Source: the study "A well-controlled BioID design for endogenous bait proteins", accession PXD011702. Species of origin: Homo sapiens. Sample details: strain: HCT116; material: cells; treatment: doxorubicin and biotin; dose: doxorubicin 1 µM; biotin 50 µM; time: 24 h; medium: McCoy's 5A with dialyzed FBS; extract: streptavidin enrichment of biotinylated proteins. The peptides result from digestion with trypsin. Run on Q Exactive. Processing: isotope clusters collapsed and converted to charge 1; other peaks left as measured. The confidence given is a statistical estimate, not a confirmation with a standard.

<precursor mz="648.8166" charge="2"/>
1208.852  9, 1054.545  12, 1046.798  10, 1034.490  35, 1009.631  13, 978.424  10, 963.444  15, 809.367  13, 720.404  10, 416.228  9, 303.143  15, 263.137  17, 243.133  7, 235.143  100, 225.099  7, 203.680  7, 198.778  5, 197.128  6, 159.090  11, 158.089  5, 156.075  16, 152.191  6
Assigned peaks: 235.143 a2 | 1034.490 y9 | 263.137 b2 | 156.075 y1 | 963.444 y8 | 303.143 y2 | 416.228 y3
Call: VYADGIFDLFH
Confidence: 99%
Close rivals: -
Elemental formula: C63H85N13O17 | Theoretical neutral mass: 1295.6186 Da | Explained intensity: 61% | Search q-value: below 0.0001 | Observed mass: 1295.619 Da | Residues the ladder does not order: V1-Y2, D4-D8